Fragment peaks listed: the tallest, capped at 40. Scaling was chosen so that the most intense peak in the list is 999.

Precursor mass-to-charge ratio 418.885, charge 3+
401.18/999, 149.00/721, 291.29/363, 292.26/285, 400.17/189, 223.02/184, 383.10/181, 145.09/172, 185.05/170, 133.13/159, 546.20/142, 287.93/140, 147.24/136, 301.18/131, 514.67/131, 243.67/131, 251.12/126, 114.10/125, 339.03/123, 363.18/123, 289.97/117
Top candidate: AREIMS(+79.97)KAIR (prob. 0.98)
Theoretical neutral mass: 1253.6315 Da; Cleavages seen: 2 of 9
Ion assignments:
m/z 301.18: b5²⁺
m/z 401.18: y7-H3PO4²⁺
m/z 514.67: y8²⁺

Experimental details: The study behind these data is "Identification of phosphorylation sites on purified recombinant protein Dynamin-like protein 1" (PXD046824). Taxon: Homo sapiens. Sample conditions: material: purified recombinant Drp1 protein; extract: in-gel trypsin digest. Instrument: Orbitrap Fusion. Fragment m/z values are accurate only to about 0.5.